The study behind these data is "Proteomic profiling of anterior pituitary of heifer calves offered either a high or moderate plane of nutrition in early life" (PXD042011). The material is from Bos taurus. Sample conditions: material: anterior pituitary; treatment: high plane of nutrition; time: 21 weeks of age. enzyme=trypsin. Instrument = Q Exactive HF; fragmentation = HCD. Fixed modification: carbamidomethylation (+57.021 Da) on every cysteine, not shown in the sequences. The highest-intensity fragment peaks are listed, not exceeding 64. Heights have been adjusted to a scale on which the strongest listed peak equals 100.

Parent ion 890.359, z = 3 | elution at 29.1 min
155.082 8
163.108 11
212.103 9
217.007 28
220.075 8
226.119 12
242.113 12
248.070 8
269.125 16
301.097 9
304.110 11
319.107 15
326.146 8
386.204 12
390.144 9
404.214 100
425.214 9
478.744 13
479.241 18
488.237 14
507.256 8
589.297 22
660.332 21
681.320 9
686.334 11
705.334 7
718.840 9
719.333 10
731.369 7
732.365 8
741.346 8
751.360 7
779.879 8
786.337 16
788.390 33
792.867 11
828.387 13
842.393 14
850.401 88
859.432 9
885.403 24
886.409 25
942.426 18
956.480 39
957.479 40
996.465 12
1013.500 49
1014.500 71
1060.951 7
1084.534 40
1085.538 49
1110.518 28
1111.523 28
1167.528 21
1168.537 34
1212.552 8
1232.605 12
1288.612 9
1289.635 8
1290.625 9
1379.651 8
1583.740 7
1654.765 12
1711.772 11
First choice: CSAACCEESQASMQQVHQCIER
Assignment confidence: uncertain, 60%
Observed mass: 2668.055 Da
Assignments:
- 319.107: b3
- 842.393: y6
- 301.097: b3-H2O
- 390.144: b4
- 248.070: b2
- 220.075: a2
- 705.334: y5